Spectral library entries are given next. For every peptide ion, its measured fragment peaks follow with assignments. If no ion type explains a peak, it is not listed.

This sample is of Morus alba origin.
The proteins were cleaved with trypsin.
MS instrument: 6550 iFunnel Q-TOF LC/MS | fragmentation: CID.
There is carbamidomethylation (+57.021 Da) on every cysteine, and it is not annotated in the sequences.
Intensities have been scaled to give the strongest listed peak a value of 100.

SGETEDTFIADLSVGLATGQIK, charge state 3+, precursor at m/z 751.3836
1366.581  7 "b13+" / 1348.585  12 "b13-H2O+" / 1166.479  13 "b11+" / 980.425  10 "b9+" / 973.561  12 "y10+" / 867.339  11 "b8+" / 787.464  86 "y8+" / 730.442  21 "y7+" /
702.253  6 "b7-H2O+" / 617.359  43 "y6+" / 546.322  19 "y5+" / 445.275  28 "y4+" / 443.769  5 "y9++" / 385.228  6 "y8-H2O++" / 375.151  6 "b4+" / 371.224  5 "y3-NH3+" /
300.154  6 "int IAD" / 260.195  6 "y2+" / 187.107  7 "int SV" / 169.095  7 "int SV-H2O" / 147.114  10 "y1+" / 145.062  9 "b2+" / 120.080  6 "immonium F" / 86.096  100 "immonium L/I" /
72.080  62 "immonium V"
Probability: 0.99